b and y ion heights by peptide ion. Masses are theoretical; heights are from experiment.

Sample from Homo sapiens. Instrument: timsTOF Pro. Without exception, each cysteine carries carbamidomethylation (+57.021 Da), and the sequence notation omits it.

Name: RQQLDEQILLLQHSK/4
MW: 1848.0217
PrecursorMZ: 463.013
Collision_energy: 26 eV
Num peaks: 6
413.23 53 b3
499.26 100 y4
641.34 84 b5
725.43 52 y6
838.51 35 y7
951.60 67 y8

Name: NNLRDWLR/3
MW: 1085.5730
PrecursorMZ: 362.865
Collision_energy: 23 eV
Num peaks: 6
288.20 42 y2
373.21 44 y5^2+
429.75 100 y6^2+
474.28 52 y3
486.77 60 y7^2+
589.31 52 y4

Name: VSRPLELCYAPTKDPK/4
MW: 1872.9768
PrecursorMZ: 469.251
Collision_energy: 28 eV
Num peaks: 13
244.17 29 y2
343.21 25 b3
460.25 51 y8^2+
487.29 34 y4
553.35 27 b5
588.34 39 y5
682.39 100 b6
685.39 18 y6
756.43 21 y7
795.47 15 b7
864.44 18 b15^2+
919.49 20 y8
955.50 15 b8

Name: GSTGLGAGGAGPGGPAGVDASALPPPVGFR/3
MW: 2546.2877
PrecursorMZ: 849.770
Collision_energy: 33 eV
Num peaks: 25
246.11 22 b3
303.13 41 b4
379.21 30 y3
385.22 71 y7^2+
416.21 26 b5
441.76 47 y8^2+
473.24 15 b6
544.27 29 b7
575.33 12 y5
601.29 21 b8
658.32 29 b9
672.38 18 y6
729.35 22 b10
769.44 100 y7
786.37 29 b11
881.47 16 y19^2+
882.52 23 y8
945.50 4 y21^2+
953.56 18 y9
997.47 9 b14
1040.59 21 y10
1066.55 19 y25^2+
1111.63 16 y11
1165.56 13 b16
1321.65 19 b18